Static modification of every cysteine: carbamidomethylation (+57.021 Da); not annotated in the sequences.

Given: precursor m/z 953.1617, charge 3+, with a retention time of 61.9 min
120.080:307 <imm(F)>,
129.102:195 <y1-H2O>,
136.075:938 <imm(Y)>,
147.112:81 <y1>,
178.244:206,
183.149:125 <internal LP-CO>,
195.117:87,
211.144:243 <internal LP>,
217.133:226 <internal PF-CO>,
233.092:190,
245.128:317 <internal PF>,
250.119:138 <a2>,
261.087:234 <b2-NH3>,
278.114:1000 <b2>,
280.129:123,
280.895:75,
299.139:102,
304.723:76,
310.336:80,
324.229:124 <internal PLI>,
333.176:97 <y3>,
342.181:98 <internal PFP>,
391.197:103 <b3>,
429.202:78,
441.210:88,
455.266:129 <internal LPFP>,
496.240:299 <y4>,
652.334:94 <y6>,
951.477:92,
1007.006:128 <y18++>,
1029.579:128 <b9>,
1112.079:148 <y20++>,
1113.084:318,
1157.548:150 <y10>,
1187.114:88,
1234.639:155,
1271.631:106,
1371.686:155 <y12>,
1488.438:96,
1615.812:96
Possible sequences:
  YNLPFPLIADVDKTLNE(me)TFGVYGEK (35%)
Neutral mass: 2856.463 Da

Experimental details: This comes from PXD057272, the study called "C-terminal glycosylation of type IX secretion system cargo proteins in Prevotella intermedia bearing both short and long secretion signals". The biological material was derived from Prevotella intermedia ATCC 25611 = DSM 20706. Sample details: strain: ATCC 25611; medium: brain-heart infusion and tryptic soy broth with hemin, vitamin K and cysteine; time: 24 h growth. Proteins were cut into peptides with trypsin. MS used: Orbitrap Fusion Lumos.